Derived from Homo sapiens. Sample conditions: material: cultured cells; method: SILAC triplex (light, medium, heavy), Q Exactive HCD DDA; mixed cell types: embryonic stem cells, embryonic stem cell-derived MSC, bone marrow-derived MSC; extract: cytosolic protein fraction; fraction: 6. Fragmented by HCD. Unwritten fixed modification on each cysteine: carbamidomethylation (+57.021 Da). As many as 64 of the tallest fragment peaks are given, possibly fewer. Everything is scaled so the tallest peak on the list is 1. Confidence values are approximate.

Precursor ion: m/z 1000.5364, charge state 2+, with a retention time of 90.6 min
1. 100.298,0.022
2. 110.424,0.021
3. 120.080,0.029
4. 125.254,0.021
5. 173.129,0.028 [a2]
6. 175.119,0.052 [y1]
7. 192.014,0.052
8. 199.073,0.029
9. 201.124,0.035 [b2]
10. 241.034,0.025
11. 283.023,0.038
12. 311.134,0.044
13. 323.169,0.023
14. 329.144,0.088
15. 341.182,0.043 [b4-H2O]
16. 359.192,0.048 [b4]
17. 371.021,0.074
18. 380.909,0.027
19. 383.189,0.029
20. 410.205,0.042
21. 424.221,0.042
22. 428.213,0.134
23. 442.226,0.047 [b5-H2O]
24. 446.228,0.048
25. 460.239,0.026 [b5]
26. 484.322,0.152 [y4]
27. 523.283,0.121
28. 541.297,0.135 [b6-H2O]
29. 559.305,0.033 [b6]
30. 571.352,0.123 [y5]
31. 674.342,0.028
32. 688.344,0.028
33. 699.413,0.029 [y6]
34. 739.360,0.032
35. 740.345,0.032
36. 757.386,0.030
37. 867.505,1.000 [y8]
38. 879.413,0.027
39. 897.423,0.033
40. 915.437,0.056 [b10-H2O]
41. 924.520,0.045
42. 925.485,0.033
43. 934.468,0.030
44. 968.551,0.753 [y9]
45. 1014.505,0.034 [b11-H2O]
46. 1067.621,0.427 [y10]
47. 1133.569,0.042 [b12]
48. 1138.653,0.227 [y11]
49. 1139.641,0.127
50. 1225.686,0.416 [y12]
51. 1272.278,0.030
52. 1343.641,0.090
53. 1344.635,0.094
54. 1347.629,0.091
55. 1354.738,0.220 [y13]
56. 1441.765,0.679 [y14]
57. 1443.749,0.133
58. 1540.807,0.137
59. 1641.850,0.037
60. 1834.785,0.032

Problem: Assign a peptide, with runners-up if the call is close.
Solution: LSGTTVSESAVTPAQSPVLR
Confidence in the match: very strong, 99%
Close rivals: -

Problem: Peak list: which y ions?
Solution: y1, y4, y5, y6, y8, y9, y10, y11, y12, y13 and y14.

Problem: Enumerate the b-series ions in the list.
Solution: b2, b4, b5, b6 and b12.

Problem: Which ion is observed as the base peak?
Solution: That peak, m/z 867.505, is y8: the last 8 residues (PAQSPVLR), charge 1+.